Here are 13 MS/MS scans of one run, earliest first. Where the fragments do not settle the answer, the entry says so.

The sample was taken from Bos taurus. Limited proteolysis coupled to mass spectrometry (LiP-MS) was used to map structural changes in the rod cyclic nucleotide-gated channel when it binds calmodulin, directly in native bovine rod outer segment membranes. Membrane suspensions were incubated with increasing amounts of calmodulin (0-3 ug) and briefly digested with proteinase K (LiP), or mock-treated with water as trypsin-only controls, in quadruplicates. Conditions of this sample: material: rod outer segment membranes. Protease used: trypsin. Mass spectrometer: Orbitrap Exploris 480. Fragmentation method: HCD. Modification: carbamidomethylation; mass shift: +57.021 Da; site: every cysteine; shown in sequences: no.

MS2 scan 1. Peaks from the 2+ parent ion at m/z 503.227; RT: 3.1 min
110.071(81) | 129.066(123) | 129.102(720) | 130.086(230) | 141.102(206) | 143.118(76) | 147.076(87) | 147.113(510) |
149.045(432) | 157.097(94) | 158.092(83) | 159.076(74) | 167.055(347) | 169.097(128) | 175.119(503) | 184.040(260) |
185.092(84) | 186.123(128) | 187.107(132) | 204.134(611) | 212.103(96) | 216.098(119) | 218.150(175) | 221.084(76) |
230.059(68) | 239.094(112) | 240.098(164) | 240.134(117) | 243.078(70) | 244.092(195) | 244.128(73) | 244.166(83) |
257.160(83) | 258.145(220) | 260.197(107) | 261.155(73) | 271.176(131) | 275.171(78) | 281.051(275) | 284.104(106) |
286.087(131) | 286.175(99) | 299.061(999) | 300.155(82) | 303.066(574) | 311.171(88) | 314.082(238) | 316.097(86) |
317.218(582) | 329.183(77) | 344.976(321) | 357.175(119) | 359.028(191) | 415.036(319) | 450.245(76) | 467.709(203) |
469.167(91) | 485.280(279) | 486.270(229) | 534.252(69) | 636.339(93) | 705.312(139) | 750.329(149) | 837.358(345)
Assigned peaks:
129.102,y1-H2O
147.113,y1
837.358,y8
130.086,y1-NH3
141.102,a2
467.709,y9 2+
750.329,y7
169.097,b2
261.155,y2
244.128,y2-NH3
534.252,y5
Candidate sequences:
- APSSESDANK | confident

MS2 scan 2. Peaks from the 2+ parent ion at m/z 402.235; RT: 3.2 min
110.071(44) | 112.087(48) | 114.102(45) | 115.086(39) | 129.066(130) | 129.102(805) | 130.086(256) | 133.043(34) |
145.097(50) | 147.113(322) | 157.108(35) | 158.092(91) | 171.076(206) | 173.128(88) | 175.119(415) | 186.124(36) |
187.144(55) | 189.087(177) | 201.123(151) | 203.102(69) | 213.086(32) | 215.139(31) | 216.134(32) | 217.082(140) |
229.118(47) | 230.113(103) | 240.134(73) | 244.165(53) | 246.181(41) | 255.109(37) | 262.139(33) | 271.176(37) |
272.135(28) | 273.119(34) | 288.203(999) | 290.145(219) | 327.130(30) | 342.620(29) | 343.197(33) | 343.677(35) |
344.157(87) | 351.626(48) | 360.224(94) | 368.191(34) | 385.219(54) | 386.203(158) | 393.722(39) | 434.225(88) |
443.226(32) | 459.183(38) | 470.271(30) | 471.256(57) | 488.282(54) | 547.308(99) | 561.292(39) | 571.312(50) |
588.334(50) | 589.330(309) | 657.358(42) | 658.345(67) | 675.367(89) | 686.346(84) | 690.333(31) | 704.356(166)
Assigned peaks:
129.102,y1-H2O
147.113,y1
130.086,y1-NH3
201.123,y2-NH3
547.308,y5
675.367,y6
434.225,y4
240.134,b2-NH3
658.345,y6-NH3
657.358,b6
393.722,precursor-NH3 2+
Candidate sequences:
- KQLSEAK | likely

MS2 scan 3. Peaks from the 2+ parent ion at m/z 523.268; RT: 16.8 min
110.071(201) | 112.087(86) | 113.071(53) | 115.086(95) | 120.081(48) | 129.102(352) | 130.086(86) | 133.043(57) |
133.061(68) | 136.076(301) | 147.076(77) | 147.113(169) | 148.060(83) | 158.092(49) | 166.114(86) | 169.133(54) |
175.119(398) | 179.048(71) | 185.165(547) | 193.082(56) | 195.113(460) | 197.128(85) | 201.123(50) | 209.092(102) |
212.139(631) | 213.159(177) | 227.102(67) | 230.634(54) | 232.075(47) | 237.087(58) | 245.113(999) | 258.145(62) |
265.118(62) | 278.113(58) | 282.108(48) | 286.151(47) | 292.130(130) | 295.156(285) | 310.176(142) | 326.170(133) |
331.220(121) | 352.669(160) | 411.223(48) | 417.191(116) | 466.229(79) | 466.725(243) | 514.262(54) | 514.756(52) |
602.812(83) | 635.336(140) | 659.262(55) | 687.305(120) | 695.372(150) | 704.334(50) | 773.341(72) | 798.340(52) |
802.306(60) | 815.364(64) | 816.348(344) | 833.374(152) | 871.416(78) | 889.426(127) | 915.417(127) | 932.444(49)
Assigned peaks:
185.165,a2
175.119,y1
816.348,y6-NH3
295.156,y4 2+
466.725,y7 2+
213.159,b2
352.669,y5 2+
833.374,y6
915.417,y7-NH3
331.220,y2
687.305,y5-NH3
417.191,y6 2+
112.087,immonium R-NH3
871.416,b7
815.364,y6-H2O
514.262,precursor-H2O 2+
514.756,precursor-NH3 2+
704.334,y5
158.092,y1-NH3
932.444,y7
286.151,y4-H2O 2+
Candidate sequences:
- LVEDEERR | confident

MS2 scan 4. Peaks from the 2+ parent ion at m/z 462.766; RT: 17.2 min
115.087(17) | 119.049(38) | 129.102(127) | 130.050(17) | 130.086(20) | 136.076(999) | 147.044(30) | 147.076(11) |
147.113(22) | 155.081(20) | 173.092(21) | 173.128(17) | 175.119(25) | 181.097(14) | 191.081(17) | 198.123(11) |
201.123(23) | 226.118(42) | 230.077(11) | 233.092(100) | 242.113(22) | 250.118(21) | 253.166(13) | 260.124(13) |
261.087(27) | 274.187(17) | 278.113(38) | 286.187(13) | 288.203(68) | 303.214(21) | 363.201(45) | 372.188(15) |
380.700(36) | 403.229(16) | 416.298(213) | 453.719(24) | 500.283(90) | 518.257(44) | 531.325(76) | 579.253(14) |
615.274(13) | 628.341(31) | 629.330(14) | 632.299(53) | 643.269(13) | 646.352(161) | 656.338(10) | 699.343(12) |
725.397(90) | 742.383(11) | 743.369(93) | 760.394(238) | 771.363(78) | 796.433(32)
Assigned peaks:
500.283,y4
725.397,y6
363.201,y6 2+
796.433,y7
628.341,y5
175.119,y1
274.187,y2
403.229,y3
Candidate sequences:
- KAPQPEVR | probable

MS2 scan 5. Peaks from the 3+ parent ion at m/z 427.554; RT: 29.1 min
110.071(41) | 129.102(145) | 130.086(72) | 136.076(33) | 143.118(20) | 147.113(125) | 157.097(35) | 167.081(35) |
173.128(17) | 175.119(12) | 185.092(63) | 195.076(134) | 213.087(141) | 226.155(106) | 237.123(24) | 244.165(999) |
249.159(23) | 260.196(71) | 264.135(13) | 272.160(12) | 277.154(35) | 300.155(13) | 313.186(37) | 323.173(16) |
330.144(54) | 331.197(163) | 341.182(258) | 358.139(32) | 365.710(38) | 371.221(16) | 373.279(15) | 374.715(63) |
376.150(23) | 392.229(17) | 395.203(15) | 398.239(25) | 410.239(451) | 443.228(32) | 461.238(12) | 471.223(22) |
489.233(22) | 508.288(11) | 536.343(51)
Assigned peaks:
110.071,immonium H
136.076,immonium Y
143.118,a2
395.203,y3
175.119,y1
508.288,y4
Candidate sequences:
- GLHEAHQLYGR | probable

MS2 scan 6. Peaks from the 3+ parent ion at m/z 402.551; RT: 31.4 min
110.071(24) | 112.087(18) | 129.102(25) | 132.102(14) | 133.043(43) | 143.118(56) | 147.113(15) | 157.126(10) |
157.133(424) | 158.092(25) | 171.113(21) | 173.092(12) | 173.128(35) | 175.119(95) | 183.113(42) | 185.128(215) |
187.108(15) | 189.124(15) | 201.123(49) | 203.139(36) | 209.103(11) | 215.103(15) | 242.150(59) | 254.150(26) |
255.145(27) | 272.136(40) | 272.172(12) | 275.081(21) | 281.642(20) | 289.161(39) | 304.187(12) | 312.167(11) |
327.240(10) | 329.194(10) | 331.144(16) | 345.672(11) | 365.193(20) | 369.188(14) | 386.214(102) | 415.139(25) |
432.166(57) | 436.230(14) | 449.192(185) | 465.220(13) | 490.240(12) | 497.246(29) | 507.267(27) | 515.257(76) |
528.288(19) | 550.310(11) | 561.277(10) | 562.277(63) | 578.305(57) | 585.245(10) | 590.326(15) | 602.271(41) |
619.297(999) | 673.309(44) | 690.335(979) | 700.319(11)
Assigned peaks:
386.214,y4
175.119,y1
515.257,y5
578.305,b6
497.246,y5-H2O
255.145,y2-NH3
507.267,b5
158.092,y1-NH3
110.071,immonium H
365.193,b3
112.087,immonium R-NH3
436.230,b4
369.188,y4-NH3
272.172,y2
490.240,b5-NH3
550.310,a6
312.167,y3-NH3
329.194,y3
561.277,b6-NH3
Candidate sequences:
- LNHAAALEGGPR | probable
Probably co-isolated: IAGLCNR (2+, m/z 402.21): b2 185.128, b3 242.150, y2 289.161, y3 449.192, y4 562.277, y5 619.297, y6 690.335

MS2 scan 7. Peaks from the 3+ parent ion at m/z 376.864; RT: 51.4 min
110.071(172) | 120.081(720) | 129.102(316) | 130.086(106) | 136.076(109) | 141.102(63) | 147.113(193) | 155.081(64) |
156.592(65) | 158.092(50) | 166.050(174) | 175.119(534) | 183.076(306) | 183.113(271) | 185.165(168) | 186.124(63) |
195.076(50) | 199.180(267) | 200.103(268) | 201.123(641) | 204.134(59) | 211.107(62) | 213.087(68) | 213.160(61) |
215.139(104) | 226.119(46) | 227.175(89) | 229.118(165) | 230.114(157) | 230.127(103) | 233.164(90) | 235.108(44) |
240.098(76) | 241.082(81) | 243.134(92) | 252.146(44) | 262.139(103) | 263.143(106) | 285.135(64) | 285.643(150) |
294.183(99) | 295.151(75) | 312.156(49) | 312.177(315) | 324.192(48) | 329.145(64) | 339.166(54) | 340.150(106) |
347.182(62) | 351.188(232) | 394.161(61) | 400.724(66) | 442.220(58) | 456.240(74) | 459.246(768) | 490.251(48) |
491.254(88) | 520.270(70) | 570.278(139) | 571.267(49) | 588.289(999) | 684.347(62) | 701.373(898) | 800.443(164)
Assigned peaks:
588.289,y4
701.373,y5
459.246,y3
120.081,immonium F
201.123,EV-CO internal
175.119,y1
312.177,y2
183.076,b2-NH3
200.103,b2
351.188,y5 2+
110.071,immonium H
185.165,VL-CO internal
229.118,EV internal
800.443,y6
285.643,y4-H2O 2+
570.278,y4-H2O
215.139,LE-CO internal
230.127,y3 2+
243.134,LE internal
295.151,y2-NH3
456.240,y7-H2O 2+
520.270,y8-H2O 2+
400.724,y6 2+
156.592,y2 2+
285.135,FH internal
329.145,b3
684.347,y5-NH3
211.107,EV-H2O internal
213.160,VL internal
442.220,y3-NH3
158.092,y1-NH3
571.267,y4-NH3
Candidate sequences:
- AQEVLEFHR | confident

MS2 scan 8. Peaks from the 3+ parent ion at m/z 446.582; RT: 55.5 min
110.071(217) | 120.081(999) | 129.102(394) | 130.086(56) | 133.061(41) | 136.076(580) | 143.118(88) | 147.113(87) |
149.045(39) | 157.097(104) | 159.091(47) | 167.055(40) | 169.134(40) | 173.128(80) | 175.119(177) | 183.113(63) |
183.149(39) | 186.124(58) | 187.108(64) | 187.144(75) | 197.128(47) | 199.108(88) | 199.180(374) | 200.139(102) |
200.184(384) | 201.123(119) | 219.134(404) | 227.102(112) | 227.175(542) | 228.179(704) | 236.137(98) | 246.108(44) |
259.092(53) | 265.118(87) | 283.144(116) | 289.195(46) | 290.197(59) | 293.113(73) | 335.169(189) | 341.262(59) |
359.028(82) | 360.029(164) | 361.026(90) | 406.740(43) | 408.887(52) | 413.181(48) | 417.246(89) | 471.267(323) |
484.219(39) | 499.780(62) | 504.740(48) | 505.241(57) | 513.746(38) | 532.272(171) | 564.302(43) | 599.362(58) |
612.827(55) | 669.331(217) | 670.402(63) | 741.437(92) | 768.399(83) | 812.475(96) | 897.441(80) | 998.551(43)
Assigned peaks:
471.267,y4
175.119,y1
236.137,y4 2+
812.475,y8
741.437,y7
670.402,y6
499.780,y9 2+
599.362,y5
612.827,y11 2+
408.887,y11 3+
159.091,immonium W
564.302,y10 2+
998.551,y9
406.740,y8 2+
183.149,a2
Candidate sequences:
- LPEWAAAKPAQR | probable
Probably co-isolated: FYEEVHDLER (3+, m/z 446.21): y3 417.246, y4 532.272, y5 669.331, y6 768.399, y7 897.441

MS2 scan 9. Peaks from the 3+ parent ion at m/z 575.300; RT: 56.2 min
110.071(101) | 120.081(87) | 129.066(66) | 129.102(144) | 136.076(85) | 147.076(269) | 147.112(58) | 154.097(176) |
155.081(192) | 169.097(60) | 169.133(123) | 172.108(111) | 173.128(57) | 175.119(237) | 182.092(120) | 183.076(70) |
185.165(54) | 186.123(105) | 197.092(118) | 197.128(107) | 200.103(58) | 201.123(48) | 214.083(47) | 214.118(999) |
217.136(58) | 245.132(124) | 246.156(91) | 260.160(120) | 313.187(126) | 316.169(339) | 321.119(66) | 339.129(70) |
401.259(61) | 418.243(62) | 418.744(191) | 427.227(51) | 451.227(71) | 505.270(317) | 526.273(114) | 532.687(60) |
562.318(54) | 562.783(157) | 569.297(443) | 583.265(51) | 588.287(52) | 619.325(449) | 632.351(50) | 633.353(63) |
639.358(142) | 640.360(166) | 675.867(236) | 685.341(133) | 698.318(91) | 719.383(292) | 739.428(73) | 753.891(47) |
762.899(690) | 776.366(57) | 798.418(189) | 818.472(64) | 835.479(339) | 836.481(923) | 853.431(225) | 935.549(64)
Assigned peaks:
762.899,y13 2+
619.325,y10 2+
569.297,precursor-H2O 3+
505.270,y8 2+
719.383,y12 2+
175.119,y1
675.867,y11 2+
853.431,y7
798.418,y14 2+
562.783,y9 2+
685.341,y5
182.092,b2-H2O
172.108,a2
110.071,immonium H
120.081,immonium F
451.227,y3
183.076,b2-NH3
200.103,b2
588.287,y4
753.891,y13-H2O 2+
Candidate sequences:
- QASSLIDRPAPHFER | confident
Probably co-isolated: VNVPVIGGHAGK (2+, m/z 574.33): y1 147.112, b2 214.118, b3 313.187, y6 526.273, y7 639.358, y9 835.479

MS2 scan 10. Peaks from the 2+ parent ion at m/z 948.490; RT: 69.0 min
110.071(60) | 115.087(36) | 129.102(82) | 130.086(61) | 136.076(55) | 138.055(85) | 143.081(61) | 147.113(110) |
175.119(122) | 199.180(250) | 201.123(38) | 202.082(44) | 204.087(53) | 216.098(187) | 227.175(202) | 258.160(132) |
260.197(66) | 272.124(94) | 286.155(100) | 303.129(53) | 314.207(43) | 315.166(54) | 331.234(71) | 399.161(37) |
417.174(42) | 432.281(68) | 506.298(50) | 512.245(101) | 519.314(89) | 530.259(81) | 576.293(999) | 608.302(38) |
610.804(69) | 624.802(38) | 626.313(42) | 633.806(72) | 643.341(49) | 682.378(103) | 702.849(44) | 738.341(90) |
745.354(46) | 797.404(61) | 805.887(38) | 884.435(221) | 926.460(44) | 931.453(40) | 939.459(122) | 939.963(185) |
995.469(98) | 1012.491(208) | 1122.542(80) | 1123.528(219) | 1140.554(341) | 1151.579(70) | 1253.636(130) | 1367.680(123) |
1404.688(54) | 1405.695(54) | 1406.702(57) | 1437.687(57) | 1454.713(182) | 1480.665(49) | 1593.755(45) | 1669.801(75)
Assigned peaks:
1140.554,y10
199.180,a2
884.435,y8
1123.528,y10-NH3
1012.491,y9
227.175,b2
216.098,SQ internal
1454.713,y13
1253.636,y11
1367.680,y12
147.113,y1
682.378,y6
995.469,y9-NH3
519.314,y5
129.102,y1-H2O
1122.542,y10-H2O
1669.801,y15
331.234,y3
432.281,y4
260.197,y2
797.404,y7
130.086,y1-NH3
1437.687,y13-NH3
136.076,immonium Y
315.166,SNI internal
303.129,SQS internal
643.341,b6
202.082,SN internal
314.207,b3
626.313,b6-NH3
417.174,SQSN internal
201.123,LS internal
Candidate sequences:
- LLSQSNIQQSDYSTALK | confident

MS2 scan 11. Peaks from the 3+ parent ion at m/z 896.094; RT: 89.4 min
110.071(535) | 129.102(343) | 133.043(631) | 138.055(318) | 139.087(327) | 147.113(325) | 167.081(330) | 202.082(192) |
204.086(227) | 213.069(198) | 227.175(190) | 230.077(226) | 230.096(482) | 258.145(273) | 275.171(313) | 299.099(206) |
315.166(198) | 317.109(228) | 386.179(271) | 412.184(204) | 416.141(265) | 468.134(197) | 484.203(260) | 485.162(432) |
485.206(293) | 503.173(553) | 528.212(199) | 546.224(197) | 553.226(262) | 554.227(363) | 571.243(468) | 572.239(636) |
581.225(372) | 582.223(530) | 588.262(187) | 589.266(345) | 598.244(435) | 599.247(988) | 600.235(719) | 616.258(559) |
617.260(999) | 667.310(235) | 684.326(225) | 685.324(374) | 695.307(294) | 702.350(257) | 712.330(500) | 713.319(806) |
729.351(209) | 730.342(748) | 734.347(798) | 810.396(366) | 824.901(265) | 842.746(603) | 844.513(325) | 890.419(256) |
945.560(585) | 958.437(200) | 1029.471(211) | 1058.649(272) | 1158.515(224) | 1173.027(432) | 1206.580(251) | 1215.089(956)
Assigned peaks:
1215.089,y22 2+
730.342,y6
133.043,a1
842.746,y23 3+
616.258,y5-NH3
712.330,y6-H2O
230.096,a2
810.396,y22 3+
129.102,y1-H2O
147.113,y1
275.171,y2
258.145,y2-NH3
824.901,y14 2+
890.419,precursor-NH3 3+
1206.580,y22-NH3 2+
315.166,VTN internal
Candidate sequences:
- CPPGANNVLDYGLDRVTNPNEDQK | possible

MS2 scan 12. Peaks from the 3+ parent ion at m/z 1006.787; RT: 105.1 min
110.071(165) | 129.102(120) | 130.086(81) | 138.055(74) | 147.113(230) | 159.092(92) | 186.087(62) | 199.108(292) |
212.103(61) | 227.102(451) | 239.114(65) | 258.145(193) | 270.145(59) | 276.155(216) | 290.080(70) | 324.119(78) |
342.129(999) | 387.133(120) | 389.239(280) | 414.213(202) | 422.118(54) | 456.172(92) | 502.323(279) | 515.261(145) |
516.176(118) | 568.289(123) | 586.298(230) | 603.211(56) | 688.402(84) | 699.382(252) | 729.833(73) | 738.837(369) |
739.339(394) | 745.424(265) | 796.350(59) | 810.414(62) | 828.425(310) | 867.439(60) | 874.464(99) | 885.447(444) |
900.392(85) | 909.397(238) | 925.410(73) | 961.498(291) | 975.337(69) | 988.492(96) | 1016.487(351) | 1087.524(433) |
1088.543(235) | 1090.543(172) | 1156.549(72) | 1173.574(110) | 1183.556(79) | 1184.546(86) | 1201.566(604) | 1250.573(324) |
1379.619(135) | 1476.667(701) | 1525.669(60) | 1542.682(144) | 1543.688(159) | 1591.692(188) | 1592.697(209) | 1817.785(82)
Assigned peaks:
342.129,PED internal
1476.667,y12
1201.566,b11
227.102,PE internal
885.447,b8
1087.524,b10
739.339,y12 2+ M+1
738.837,y12 2+
1016.487,b9
1250.573,y10
828.425,b7
199.108,PE-CO internal
961.498,y8
389.239,y3
502.323,y4
745.424,y6
699.382,b6
909.397,y15 2+
147.113,y1
586.298,b5
276.155,y2
1592.697,y13 M+1
414.213,b3
258.145,y2-H2O
1591.692,y13
1090.543,y9
110.071,immonium H
1543.688,b14 M+1
515.261,b4
1542.682,b14
1379.619,y11
568.289,b5-H2O
129.102,y1-H2O
387.133,PEC internal
516.176,PECE internal
1173.574,a11
874.464,y7
988.492,a9
456.172,NPED internal
159.092,immonium W
1184.546,b11-NH3
900.392,y15-H2O 2+
688.402,y5
1817.785,y15
130.086,y1-NH3
1183.556,b11-H2O
324.119,PED-H2O internal
729.833,y12-H2O 2+
290.080,EC internal
239.114,HT internal
810.414,b7-H2O
186.087,AN internal
212.103,NP internal
1525.669,b14-NH3
867.439,b8-H2O
796.350,y13 2+
603.211,PECES internal
Candidate sequences:
- YLHTALEGMANPEDPECESEGWLLEK | confident

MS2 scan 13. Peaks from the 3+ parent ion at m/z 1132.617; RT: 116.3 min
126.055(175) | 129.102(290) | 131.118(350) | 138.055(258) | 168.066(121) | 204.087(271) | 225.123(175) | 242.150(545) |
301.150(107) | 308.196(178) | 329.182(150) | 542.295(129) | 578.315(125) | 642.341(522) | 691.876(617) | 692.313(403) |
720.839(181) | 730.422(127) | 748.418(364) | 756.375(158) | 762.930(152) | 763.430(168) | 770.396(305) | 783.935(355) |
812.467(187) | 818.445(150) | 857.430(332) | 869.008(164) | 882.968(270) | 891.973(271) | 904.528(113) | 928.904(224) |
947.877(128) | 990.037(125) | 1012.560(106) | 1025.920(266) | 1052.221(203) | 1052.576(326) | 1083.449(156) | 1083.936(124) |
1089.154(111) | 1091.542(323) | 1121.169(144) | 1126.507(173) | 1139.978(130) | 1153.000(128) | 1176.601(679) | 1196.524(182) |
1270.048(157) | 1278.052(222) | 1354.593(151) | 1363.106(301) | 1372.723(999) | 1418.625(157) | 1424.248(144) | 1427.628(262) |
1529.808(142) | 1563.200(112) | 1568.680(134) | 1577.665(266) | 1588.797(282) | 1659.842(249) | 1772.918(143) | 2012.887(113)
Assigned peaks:
1372.723,y12
1176.601,y10
1052.576,b20-NH3 2+
1588.797,y14
1659.842,y15
1052.221,y29 3+
812.467,b15 2+
308.196,LPP internal
763.430,b14 2+ M+1
869.008,b16 2+
762.930,b14 2+
1424.248,y26 2+
1772.918,y16
730.422,y6
904.528,b17 2+
1012.560,b19 2+
Candidate sequences:
- KLPPLPSLTSQPHQVLASEPVPFSDLQQVSR | probable